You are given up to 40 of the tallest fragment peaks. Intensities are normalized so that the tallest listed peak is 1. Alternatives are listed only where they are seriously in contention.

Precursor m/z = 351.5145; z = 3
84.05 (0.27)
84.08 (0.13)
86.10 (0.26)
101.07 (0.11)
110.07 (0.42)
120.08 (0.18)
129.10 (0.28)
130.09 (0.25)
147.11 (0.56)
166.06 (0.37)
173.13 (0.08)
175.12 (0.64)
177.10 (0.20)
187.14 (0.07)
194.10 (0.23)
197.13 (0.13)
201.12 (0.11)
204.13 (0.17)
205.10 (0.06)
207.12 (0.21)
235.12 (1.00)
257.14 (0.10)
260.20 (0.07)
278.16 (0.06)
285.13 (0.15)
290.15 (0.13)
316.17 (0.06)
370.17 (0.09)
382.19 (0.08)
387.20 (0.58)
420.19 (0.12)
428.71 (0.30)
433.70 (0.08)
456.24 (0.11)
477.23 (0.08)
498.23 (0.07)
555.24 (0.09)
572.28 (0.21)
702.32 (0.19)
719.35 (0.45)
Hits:
#1 VPHFGQPDR: 99%
Mass error: +1.7 ppm
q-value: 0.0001
Source protein: Putative phospholipase B-like 1 (Y37D8A.2, Q9XWV2)
Position in protein: 532-540
Protein's organism: Caenorhabditis elegans
Assignments:
84.05 (0.27) (Q-NH3 immonium)
84.08 (0.13) (?)
86.10 (0.26) (?)
101.07 (0.11) (Q immonium)
110.07 (0.42) (H immonium)
120.08 (0.18) (F immonium)
129.10 (0.28) (?)
130.09 (0.25) (?)
147.11 (0.56) (?)
166.06 (0.37) (?)
173.13 (0.08) (?)
175.12 (0.64) (y1)
177.10 (0.20) (int. FG-CO)
187.14 (0.07) (?)
194.10 (0.23) (y3++)
197.13 (0.13) (b2)
201.12 (0.11) (?)
204.13 (0.17) (?)
205.10 (0.06) (int. FG)
207.12 (0.21) (int. PH-CO)
235.12 (1.00) (int. PH)
257.14 (0.10) (int. HF-CO)
260.20 (0.07) (?)
278.16 (0.06) (?)
285.13 (0.15) (int. HF)
290.15 (0.13) (y2)
316.17 (0.06) (?)
370.17 (0.09) (y3-NH3)
382.19 (0.08) (int. PHF)
387.20 (0.58) (y3)
420.19 (0.12) (y7-NH3++)
428.71 (0.30) (y7++)
433.70 (0.08) (?)
456.24 (0.11) (?)
477.23 (0.08) (y8++)
498.23 (0.07) (y4-NH3)
555.24 (0.09) (?)
572.28 (0.21) (y5)
702.32 (0.19) (y6-NH3)
719.35 (0.45) (y6)

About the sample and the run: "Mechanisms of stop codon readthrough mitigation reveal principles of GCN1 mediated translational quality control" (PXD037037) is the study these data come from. The study covers Caenorhabditis elegans and Homo sapiens. Proteins were digested with trypsin. The fragmentation method was HCD, and the measurements were made on Q Exactive HF.